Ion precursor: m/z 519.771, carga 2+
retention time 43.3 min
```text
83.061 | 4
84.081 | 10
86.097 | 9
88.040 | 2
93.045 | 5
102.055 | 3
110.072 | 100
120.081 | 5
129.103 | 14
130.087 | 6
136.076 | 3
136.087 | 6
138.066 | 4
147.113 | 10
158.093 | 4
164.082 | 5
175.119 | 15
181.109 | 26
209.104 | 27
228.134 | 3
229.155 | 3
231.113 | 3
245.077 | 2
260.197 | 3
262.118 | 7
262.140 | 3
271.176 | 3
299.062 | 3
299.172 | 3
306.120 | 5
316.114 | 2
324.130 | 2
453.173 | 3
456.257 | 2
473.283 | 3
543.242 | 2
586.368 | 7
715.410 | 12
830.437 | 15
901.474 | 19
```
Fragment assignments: 110.07: immonium H, 209.10: b_2+, 181.11: a_2+, 901.47: y_8+, 830.44: y_7+, 175.12: y_1+, 715.41: y_6+, 86.10: immonium L/I, 586.37: y_5+, 306.12: b_3-H2O+, 158.09: y_1-NH3+, 271.18: y_2-NH3+, 299.17: internal-LNA, 453.17: b_4+, 228.13: internal-LN, 473.28: y_4+, 102.06: immonium E, 324.13: b_3+, 245.08: internal-DE, 456.26: y_4-NH3+, 88.04: immonium D, 316.11: internal-ADE
Candidate peptides:
  HADELNAIR: 99%
PTMs: none
Elemental formula: C43H71N15O15
Calculated mass: 1037.5254 Da
From protein: Transcriptional repressor NrdR (nrdR, P67315)
Position in protein: 18-26
Species: Staphylococcus aureus

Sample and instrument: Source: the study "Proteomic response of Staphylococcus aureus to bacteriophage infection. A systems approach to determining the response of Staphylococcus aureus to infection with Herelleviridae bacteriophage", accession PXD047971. In terms of species, the sample is from Staphylococcus aureus. Recorded for this sample: strain: SA191REV (sequence type 239); material: cells; medium: LB. Enzyme: trypsin. Instrument | Q Exactive HF.